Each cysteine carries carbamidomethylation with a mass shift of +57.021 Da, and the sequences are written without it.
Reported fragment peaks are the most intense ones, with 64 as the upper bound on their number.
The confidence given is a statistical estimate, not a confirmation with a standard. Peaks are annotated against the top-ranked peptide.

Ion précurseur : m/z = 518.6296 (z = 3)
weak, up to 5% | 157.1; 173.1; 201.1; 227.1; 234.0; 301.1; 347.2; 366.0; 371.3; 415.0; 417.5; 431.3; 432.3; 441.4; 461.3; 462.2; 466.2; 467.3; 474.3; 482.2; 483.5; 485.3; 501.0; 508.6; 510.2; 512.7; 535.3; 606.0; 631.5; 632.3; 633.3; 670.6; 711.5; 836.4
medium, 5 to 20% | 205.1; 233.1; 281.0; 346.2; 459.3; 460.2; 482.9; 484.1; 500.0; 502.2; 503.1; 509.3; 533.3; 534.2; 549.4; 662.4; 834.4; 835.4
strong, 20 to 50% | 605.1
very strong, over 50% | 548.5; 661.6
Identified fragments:
ion	m/z
y9²⁺	500.0
y10²⁺	548.5
y11²⁺	605.1
y12²⁺	661.6
b2	233.1
b3	346.2
b4	459.3
b9²⁺	484.1
y1-H2O	157.1
a2	205.1
a4	431.3
precursor-H2O³⁺	512.7
b4 iso1	460.2
Candidate: TMILPEKPGLGLER - secure
Modified residues: none
Molecular formula: C69H120N18O20S
Species: Eubacterium limosum
Order not fixed by the main ion series: T1-M2, E6-G9, L10-R14

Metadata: The biological source of the sample is Eubacterium limosum. Conditions of this sample: strain: ATCC 8486; genome: CP019962.1; material: cells; treatment: gamma-butyrobetaine as growth substrate; dose: 50 mM; medium: defined anaerobic low salt medium. Protein cleavage by trypsin. MS instrument: Orbitrap Fusion. Fragment tolerance: 0.5 m/z.